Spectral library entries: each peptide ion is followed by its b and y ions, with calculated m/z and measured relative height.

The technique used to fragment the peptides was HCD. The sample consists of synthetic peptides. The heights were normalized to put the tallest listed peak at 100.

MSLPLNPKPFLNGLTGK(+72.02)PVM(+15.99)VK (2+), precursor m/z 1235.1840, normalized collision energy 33
147.113 4 y1
246.181 4 y2
393.217 21 y3
492.285 2 y4
542.301 7 b5
589.338 100 y5
753.396 1 b7
789.454 8 y6
794.942 11 y14(2+)
846.475 22 y7
947.523 23 y8
964.537 1 y17(2+)
1060.607 5 y9
1117.629 19 y10
1169.664 1 y21(2+)
1231.672 20 y11
1344.755 9 y12
1491.824 3 y13
1588.877 82 y14

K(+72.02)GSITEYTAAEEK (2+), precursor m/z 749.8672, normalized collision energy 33
147.113 14 y1
258.145 79 b2
276.155 18 y2
345.177 100 b3
405.198 9 y3
458.261 5 b4
476.235 25 y4
547.272 26 y5
612.293 5 b11(2+)
648.320 34 y6
688.351 2 b6
811.383 37 y7
940.426 27 y8
1041.474 85 y9
1154.558 24 y10
1223.579 7 b11
1241.590 26 y11
1298.611 28 y12

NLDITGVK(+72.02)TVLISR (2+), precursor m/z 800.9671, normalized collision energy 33
175.119 12 y1
228.134 69 b2
262.151 14 y2
343.161 45 b3
375.235 10 y3
444.779 1 y7(2+)
456.245 5 b4
488.319 13 y4
494.313 1 y8(2+)
557.293 4 b5
573.348 1 y10(2+)
587.388 8 y5
614.314 1 b6
688.435 22 y6
713.383 1 b7
888.551 44 y7
987.620 14 y8
1044.641 72 y9
1145.689 100 y10
1258.773 25 y11
1373.800 46 y12

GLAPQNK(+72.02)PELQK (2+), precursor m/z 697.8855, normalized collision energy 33
147.113 12 y1
171.113 40 b2
242.150 12 b3
275.171 9 y2
339.203 1 b4
388.255 11 y3
407.737 1 y6(2+)
467.261 1 b5
517.298 2 y4
528.788 4 y8(2+)
577.314 100 y9(2+)
581.304 1 b6
612.833 9 y10(2+)
614.351 59 y5
781.420 2 b7
814.467 13 y6
928.510 35 y7
1007.516 7 b9
1056.568 11 y8
1120.600 1 b10
1153.621 43 y9
1224.658 3 y10

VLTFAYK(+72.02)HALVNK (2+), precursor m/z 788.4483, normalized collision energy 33
147.113 36 y1
213.160 100 b2
261.156 98 y2
314.207 51 b3
360.224 39 y3
441.264 6 y7(2+)
473.308 31 y4
522.795 10 y8(2+)
532.313 9 b5
544.345 47 y5
552.298 5 b9(2+)
558.314 17 y9(2+)
631.848 31 y10(2+)
681.404 74 y6
682.372 44 y11(2+)
695.376 5 b6
738.914 13 y12(2+)
881.520 52 y7
895.492 5 b7
1032.551 19 b8
1044.584 77 y8
1103.588 65 b9
1115.621 90 y9
1216.672 46 b10
1262.689 60 y10
1315.741 17 b11
1363.737 80 y11
1476.821 5 y12

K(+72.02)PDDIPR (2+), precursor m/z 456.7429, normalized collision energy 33
175.119 100 y1
272.172 4 y2
298.176 5 b2
385.256 3 y3
413.203 14 b3
528.230 38 b4
641.314 7 b5

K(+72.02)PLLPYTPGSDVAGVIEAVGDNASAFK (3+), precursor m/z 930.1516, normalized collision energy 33
147.113 15 y1
183.113 1 y3(2+)
294.181 23 y2
298.176 5 b2
365.218 14 y3
411.260 18 b3
452.250 23 y4
523.287 9 y5
524.344 50 b4
563.811 1 b10(2+)
621.324 7 b11(2+)
621.397 1 b5
637.330 21 y6
670.858 29 b12(2+)
706.377 22 b13(2+)
734.888 29 b14(2+)
752.357 21 y7
784.460 16 b6
809.379 100 y8
875.436 3 y18(2+)
885.508 80 b7
908.447 55 y9
952.473 1 y20(2+)
979.484 50 y10
1039.582 4 b9
1108.527 52 y11
1126.614 5 b10
1221.611 39 y12
1241.641 57 b11
1320.679 3 y13
1321.671 2 b26(2+)
1340.710 13 b12
1377.701 13 y14
1411.747 10 b13
1448.738 5 y15
1468.768 41 b14
1567.837 16 b15
1680.921 1 b16

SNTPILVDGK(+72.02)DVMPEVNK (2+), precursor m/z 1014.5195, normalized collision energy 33
147.113 14 y1
202.082 20 b2
261.156 22 y2
303.130 12 b3
360.224 14 y3
400.183 4 b4
513.267 7 b5
586.320 100 y5
717.360 25 y6
725.419 4 b7
816.428 13 y7
931.455 14 y8
1131.571 5 y9
1188.593 23 y10
1303.620 35 y11
1402.688 23 y12
1515.772 17 y13
1725.909 6 y15

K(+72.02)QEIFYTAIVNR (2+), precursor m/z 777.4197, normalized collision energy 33
175.119 20 y1
289.162 8 y2
329.182 50 b2
388.230 12 y3
458.225 58 b3
501.314 11 y4
571.309 7 b4
572.352 13 y5
673.399 29 y6
718.377 1 b5
836.462 50 y7
982.488 1 b7
983.531 100 y8
1096.615 51 y9
1225.658 93 y10
1353.716 13 y11

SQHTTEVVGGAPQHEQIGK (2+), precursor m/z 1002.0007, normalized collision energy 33
147.113 9 y1
317.218 17 y3
353.157 72 b3
445.277 14 y4
454.204 53 b4
555.252 14 b5
574.320 26 y5
684.295 56 b6
711.378 46 y6
779.866 13 b15(2+)
783.363 54 b7
843.895 19 b16(2+)
882.432 39 b8
894.455 39 y17(2+)
936.490 100 y8
958.485 56 y18(2+)
996.474 17 b10
1007.527 14 y9
1067.512 35 b11
1121.570 93 y11
1220.638 79 y12
1319.707 37 y13
1448.749 24 y14
1549.797 41 y15
1650.845 29 y16

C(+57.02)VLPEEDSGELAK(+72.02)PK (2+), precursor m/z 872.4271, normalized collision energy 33
147.113 15 y1
244.166 34 y2
444.282 18 y3
515.319 7 y4
628.403 9 y5
686.336 29 y12(2+)
742.878 5 y13(2+)
757.445 3 y6
814.467 6 y7
901.499 21 y8
1016.526 10 y9
1145.568 24 y10
1274.611 12 y11
1371.664 100 y12
1484.748 11 y13

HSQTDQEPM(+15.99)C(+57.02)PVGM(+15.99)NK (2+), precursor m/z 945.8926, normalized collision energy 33
147.113 100 y1
225.098 57 b2
261.156 47 y2
465.213 86 y4